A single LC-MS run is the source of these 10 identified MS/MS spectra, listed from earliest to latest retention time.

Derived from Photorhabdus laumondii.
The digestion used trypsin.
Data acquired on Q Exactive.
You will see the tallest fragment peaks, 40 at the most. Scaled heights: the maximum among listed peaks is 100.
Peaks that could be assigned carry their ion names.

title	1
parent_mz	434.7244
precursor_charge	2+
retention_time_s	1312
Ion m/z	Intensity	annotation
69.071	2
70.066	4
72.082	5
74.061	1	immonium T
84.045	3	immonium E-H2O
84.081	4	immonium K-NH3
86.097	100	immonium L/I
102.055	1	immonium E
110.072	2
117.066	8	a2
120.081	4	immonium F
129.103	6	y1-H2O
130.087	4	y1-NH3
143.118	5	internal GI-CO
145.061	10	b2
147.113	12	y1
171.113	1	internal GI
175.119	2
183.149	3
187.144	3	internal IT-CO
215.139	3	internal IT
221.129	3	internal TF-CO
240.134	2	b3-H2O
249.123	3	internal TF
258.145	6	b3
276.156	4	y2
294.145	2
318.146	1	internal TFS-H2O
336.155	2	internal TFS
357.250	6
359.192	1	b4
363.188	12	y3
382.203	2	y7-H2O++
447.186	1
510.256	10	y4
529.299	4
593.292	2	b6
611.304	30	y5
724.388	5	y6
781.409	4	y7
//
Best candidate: SGITFSEK
Confidence: 99%

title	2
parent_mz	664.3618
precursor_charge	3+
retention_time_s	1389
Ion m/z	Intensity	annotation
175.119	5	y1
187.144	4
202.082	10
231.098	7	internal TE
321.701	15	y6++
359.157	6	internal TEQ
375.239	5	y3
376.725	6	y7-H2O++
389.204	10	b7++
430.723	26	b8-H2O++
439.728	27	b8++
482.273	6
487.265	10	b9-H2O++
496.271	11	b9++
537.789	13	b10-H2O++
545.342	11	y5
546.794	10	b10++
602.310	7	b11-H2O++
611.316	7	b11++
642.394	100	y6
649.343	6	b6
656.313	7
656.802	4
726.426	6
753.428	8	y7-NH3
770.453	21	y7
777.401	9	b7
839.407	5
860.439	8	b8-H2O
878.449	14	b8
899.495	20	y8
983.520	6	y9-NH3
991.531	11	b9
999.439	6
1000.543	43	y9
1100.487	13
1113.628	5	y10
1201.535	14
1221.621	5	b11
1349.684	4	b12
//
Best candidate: KPNHTAQTITEQPGLLSR
Confidence: 99%

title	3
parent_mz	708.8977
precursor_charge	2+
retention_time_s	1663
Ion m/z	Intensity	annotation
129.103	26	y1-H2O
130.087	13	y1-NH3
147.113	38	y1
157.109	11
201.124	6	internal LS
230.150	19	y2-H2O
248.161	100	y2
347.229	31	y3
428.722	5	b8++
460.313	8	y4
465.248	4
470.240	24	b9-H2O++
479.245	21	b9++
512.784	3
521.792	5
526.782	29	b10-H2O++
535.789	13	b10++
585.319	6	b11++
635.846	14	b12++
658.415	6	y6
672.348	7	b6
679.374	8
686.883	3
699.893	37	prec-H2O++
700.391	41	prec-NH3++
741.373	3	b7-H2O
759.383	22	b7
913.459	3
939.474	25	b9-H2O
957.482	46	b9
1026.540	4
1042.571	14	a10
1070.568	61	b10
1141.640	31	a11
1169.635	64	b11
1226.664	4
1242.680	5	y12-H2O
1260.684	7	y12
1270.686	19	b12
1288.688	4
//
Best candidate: RPLSSMSPTLVTK
Confidence: 99%

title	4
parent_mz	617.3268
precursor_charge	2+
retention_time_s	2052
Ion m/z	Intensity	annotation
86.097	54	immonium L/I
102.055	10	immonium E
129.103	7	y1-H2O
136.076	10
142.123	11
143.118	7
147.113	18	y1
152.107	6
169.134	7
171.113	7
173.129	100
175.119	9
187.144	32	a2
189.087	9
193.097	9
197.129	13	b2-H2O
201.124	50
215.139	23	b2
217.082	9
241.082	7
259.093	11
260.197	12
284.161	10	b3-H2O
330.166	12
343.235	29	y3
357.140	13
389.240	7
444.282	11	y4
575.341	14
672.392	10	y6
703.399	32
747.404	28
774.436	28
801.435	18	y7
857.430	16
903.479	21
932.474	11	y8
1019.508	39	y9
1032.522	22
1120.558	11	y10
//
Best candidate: LTSMEDITPVK
Confidence: 99%
Looks chimeric with: SLEEAGASVEIK (2+, m/z 616.82): b2 201.124, y2 260.197, b3 330.166, y3 389.240, y5 575.341, y7 703.399, y8 774.436, y9 903.479, y10 1032.522

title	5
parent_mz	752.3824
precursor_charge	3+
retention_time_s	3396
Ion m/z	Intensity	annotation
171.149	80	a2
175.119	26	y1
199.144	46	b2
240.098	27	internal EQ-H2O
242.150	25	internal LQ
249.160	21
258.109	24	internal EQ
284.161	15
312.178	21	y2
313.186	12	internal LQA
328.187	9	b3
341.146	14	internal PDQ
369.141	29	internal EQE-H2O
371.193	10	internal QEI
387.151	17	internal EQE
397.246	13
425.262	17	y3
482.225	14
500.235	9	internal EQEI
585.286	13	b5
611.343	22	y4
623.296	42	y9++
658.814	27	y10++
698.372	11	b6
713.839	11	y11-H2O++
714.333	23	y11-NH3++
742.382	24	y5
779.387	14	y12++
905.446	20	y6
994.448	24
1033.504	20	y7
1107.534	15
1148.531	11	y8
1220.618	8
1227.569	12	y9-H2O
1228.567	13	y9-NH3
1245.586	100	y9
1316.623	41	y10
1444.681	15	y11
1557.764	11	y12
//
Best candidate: VVEQEILQAPDQYMWLHR
Confidence: 99%
Looks chimeric with: SPVLIFEDADIER (2+, m/z 752.39): b3 284.161, b4 397.246, y8 994.448, y9 1107.534, y10 1220.618

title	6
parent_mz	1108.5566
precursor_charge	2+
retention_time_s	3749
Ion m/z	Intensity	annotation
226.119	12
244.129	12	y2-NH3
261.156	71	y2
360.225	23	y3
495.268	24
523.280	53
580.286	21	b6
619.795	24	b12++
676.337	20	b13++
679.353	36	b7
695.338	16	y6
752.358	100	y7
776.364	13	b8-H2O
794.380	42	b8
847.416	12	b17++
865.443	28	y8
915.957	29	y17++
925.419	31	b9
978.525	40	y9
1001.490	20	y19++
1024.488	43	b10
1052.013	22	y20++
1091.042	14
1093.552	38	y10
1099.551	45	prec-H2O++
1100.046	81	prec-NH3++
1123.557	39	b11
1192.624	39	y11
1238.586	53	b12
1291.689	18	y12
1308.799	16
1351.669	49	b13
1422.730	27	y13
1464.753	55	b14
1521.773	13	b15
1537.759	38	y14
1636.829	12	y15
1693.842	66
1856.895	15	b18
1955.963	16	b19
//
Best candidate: ITGNHGVDMVVDLIGGDYVNK
Confidence: 99%

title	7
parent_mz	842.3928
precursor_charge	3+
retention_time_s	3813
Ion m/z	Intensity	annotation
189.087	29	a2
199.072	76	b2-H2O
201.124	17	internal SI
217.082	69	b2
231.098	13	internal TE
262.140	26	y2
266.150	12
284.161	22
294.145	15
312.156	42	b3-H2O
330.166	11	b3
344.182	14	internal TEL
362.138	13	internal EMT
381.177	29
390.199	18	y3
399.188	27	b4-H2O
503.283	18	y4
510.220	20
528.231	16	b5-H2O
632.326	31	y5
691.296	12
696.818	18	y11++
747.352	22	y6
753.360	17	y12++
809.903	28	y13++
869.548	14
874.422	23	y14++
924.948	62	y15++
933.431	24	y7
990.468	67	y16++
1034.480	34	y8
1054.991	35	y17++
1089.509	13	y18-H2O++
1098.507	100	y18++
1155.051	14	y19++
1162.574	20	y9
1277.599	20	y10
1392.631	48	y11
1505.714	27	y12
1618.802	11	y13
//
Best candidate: ESISEMTELIDDKTWDELQDK
Confidence: 99%

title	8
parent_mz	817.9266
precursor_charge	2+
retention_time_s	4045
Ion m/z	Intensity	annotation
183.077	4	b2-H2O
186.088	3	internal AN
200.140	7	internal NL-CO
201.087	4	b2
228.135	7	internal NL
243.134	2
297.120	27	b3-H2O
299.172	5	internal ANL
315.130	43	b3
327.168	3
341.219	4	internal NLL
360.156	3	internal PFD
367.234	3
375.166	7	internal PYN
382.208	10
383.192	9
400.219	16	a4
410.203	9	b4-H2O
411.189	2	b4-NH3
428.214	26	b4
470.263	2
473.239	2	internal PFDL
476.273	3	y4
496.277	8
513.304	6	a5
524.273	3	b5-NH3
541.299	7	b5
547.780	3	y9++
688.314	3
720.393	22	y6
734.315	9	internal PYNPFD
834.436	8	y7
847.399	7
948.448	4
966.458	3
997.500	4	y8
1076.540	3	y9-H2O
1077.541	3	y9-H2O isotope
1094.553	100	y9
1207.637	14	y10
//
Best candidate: EANLLPYNPFDLTK
Confidence: 99%

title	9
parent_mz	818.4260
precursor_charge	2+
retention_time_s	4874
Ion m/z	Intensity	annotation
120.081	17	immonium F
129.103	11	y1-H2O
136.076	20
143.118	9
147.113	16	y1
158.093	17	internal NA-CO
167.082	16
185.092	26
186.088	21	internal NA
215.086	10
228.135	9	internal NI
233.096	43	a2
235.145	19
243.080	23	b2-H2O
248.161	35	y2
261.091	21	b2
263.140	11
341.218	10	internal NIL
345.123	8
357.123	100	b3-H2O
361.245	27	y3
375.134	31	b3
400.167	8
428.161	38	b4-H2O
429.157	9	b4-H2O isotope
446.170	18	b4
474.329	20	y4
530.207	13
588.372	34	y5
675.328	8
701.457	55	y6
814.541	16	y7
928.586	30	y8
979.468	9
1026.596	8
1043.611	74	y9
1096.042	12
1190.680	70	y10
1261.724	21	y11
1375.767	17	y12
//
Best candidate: EMNAFDNILNLLTK
Confidence: 99%

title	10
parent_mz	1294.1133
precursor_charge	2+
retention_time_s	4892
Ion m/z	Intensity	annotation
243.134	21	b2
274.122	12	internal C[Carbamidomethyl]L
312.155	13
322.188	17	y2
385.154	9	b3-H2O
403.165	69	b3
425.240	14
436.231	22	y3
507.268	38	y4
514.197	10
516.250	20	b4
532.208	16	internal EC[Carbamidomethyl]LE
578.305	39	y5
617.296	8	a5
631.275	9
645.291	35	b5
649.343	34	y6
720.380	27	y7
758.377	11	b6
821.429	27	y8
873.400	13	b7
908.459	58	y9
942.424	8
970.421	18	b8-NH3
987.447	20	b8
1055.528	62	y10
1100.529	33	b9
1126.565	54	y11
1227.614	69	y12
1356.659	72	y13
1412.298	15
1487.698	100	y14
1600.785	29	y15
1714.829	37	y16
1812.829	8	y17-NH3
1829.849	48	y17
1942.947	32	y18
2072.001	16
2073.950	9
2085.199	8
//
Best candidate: IEC[Carbamidomethyl]LELDNLMETAFSTAAAANFR
Confidence: 99%